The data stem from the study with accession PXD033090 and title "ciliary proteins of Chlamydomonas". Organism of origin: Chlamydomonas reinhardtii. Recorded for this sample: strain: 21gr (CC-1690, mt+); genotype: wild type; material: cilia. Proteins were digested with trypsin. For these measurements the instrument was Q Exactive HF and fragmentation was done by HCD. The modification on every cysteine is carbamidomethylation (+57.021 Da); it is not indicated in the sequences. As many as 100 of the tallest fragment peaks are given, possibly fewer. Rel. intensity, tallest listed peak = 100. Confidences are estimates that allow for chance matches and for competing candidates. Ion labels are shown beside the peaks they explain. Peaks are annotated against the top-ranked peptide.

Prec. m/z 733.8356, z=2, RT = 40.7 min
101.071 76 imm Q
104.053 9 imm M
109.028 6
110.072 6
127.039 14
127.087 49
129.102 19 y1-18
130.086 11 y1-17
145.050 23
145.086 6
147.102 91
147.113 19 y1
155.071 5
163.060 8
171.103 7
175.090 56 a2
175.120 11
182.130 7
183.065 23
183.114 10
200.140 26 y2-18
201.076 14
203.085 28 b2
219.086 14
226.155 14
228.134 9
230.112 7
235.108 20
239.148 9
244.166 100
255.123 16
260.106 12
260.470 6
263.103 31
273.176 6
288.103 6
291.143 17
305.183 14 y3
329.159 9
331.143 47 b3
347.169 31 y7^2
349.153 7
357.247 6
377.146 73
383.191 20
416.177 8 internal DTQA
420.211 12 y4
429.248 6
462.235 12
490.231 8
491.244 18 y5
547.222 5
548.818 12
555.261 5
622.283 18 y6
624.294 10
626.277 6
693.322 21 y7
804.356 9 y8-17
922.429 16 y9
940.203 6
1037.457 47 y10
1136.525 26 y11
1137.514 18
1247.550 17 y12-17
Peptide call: AMQVDTQAMADSAK (prob. 99%)
Modified residues: none
Matched intensity: 41%
Backbone bonds with an ion: 10 of 13
Protein match: AAA+ ATPase domain-containing protein (CHLRE_14g627576v5, A0A2K3CYE9)
Neutral mass: 1465.657 Da